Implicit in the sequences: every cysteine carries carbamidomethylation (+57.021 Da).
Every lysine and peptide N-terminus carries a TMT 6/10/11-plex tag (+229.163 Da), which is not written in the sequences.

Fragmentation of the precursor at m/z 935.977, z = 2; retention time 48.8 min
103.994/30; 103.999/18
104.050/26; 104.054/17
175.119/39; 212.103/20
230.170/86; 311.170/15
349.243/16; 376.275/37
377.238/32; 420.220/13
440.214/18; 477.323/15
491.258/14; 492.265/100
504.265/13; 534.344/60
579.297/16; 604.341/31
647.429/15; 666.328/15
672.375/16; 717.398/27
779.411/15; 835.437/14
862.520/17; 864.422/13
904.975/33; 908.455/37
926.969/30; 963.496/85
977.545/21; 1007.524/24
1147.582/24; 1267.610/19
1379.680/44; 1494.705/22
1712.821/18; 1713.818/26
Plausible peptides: {"FDSSLEVMELAGSTR": "confident, 99%"}
Chemical formula: C77[13C]4H132N19[15N]O28S
Calculated mass: 1869.9345 Da
Intensity explained: 59%
Cleavages seen: 11 of 14
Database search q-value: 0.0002
Peak annotations: 175.12 -> y1, 420.22 -> y4, 491.26 -> y5, 604.34 -> y6, 864.42 -> y8, 963.50 -> y9, 1379.68 -> y13, 1494.71 -> y14, 377.24 -> b1, 492.27 -> b2, 579.30 -> b3, 666.33 -> b4, 779.41 -> b5, 908.46 -> b6, 1007.52 -> b7, 1267.61 -> b9, 349.24 -> a1, 926.97 -> parent-H2O 2+, 104.05 -> imm M, 230.17 -> cleaved tag

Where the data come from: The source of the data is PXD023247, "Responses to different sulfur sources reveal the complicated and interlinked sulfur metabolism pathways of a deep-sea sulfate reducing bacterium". Sample: Oceanidesulfovibrio marinus. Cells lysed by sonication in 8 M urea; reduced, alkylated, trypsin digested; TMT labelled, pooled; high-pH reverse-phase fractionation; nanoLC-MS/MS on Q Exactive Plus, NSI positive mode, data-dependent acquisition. Sample conditions: run type: fraction series; strain: CS1; material: cells. Protease used: trypsin. The measurements used Q Exactive Plus as the mass spectrometer and HCD for fragmentation.